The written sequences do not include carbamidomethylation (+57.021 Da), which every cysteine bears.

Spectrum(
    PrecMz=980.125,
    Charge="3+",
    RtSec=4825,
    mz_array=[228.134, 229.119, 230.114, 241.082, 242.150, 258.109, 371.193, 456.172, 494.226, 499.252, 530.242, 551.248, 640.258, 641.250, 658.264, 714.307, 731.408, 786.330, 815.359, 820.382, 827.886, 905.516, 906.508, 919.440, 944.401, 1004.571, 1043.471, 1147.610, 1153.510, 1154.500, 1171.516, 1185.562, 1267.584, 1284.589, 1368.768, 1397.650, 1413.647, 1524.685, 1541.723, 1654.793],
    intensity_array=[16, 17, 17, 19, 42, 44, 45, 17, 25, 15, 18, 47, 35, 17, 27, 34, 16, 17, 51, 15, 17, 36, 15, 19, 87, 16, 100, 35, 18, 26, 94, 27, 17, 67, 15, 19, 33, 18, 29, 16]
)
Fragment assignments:
internal-VQ 228.134
internal-DI 229.119
internal-QE-28 230.114
b2-18 241.082
internal-IQ 242.150
internal-QE 258.109
internal-IQE 371.193
y4 494.226
internal-QELQ 499.252
y5 551.248
b6-18 640.258
b6-17 641.250
b6 658.264
y6 714.307
b7 786.330
y7 815.359
y8 944.401
y9 1043.471
y10-18 1153.510
y10-17 1154.500
y10 1171.516
y11-17 1267.584
b13 1397.650
y12 1413.647
y13-17 1524.685
y13 1541.723
y14 1654.793
Peptide matches:
* EEEGNVQQAADIIQELQVETYGSMEK - probable
PTMs: none
Theoretical neutral mass: 2937.3550 Da
Intensity explained: 75%
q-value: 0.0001
Protein: PCI domain-containing protein (PSYICH_LOCUS10605, A0A9P0GHI3)
Location: 152-177
Organism: Psylliodes chrysocephalus
Stretches of unproven order: E1-V6, Q8-I12, E15-L16, S23-K26

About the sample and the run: Organism: Psylliodes chrysocephalus. Recorded for this sample: material: whole body, adult females (pool of 4). enzyme=trypsin. The mass spectrometer used was Q Exactive, with HCD as the fragmentation method.